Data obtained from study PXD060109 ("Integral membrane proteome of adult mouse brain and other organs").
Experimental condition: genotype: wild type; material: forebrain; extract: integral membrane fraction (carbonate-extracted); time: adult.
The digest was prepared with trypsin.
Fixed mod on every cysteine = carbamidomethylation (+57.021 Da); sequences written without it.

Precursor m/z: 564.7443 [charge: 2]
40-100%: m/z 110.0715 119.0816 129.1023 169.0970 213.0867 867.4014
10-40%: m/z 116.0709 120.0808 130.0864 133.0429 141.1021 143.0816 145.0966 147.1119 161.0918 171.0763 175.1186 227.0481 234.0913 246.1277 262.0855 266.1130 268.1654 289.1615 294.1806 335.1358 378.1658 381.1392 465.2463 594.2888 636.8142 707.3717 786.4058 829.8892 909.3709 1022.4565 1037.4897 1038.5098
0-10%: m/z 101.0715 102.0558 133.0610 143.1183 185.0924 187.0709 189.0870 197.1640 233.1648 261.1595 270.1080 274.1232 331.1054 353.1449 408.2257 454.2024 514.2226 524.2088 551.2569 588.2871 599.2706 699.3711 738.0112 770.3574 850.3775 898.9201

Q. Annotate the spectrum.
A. y1 +K 147.1119; y2 +F 294.1806; y3 +N 408.2257; y4 +G 465.2463; y5 +E 594.2888; y6 +L 707.3717; y7 +C 867.4014; y8++ +C 514.2226; b2 +TC 262.0855; y1-H2O 129.1023; y1-NH3 130.0864; y7-NH3 850.3775; a2 234.0913; immonium E 102.0558; immonium F 120.0808; immonium C(cam) 133.0429

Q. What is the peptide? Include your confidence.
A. TCCLEGNFK (0.99)

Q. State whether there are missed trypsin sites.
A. Zero.

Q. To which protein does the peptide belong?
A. Voltage-dependent calcium channel gamma-2 subunit (Cacng2, O88602), residues 66 to 74.

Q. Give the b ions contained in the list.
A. b2.

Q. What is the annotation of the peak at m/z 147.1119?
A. m/z 147.1119 is identified as y1, representing the last residue (K), charge 1+.